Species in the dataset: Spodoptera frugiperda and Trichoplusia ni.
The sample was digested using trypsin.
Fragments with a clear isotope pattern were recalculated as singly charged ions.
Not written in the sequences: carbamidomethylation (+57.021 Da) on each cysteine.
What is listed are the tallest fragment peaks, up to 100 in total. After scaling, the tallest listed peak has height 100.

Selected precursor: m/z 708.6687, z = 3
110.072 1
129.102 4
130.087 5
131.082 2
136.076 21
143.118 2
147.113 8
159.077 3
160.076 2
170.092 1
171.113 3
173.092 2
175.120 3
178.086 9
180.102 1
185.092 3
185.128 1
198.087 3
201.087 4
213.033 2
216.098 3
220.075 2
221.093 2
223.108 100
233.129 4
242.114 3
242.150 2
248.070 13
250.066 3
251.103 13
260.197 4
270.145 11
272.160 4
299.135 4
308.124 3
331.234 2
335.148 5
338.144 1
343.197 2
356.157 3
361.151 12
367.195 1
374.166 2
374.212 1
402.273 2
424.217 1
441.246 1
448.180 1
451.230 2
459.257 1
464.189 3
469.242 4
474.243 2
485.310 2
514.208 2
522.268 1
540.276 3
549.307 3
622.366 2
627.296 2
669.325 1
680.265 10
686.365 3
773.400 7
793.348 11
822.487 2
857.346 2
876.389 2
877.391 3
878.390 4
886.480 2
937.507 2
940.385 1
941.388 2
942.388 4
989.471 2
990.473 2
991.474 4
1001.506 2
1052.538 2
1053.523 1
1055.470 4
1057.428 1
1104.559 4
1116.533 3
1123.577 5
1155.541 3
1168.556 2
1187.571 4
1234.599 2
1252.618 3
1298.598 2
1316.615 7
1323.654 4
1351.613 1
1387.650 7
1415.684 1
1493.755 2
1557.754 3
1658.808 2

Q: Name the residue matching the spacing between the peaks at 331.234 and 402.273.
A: It works out to 71.039, which fits alanine (A) (residue mass 71.037).

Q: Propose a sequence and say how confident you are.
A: SYGGTTGLAEADDISHM[+15.9949]AAIK, very strong

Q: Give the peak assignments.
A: 147.113 [y1 +K] | 260.197 [y2 +I] | 331.234 [y3 +A] | 402.273 [y4 +A] | 549.307 [y5 +M[+15.9949]] | 686.365 [y6 +H] | 773.400 [y7 +S] | 886.480 [y8 +I] | 1001.506 [y9 +D] | 1116.533 [y10 +D] | 1187.571 [y11 +A] | 1316.615 [y12 +E] | 1387.650 [y13 +A] | 1557.754 [y15 +GL] | 1658.808 [y16 +T] | 251.103 [b2 +SY] | 308.124 [b3 +G] | 1351.613 [b14] | 129.102 [y1-H2O] | 130.087 [y1-NH3] | 485.310 [y5-CH4SO] | 622.366 [y6-CH4SO] | 822.487 [y8-CH4SO] | 937.507 [y9-CH4SO] | 1052.538 [y10-CH4SO] | 1123.577 [y11-CH4SO] | 1252.618 [y12-CH4SO] | 1298.598 [y12-H2O] | 1323.654 [y13-CH4SO] | 1493.755 [y15-CH4SO] | 448.180 [b5-H2O] | 223.108 [a2] | 131.082 [internal-GT-CO] | 143.118 [internal-GL-CO] | 159.077 [internal-GT] | 171.113 [internal-GL] | 173.092 [internal-AE-CO] | 185.128 [internal-LA] | 198.087 [internal-GGT-H2O] | 201.087 [internal-AE] | 216.098 [internal-GGT] | 221.093 [internal-YG] | 242.150 [internal-GLA] | 272.160 [internal-TGL] | 343.197 [internal-TGLA] | 110.072 [immonium H] | 136.076 [immonium Y]

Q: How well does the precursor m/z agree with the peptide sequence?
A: The m/z calculates to 708.6686, so the error is +0.1 ppm.

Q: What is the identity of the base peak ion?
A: For m/z 223.108, the assignment is a2: the first 2 residues (SY), charge 1+, minus CO.

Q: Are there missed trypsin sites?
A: Missed sites: 0.

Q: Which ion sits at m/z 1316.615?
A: m/z: 1316.615 | Ion: y12 | Description: the last 12 residues (EADDISHMAAIK), charge 1+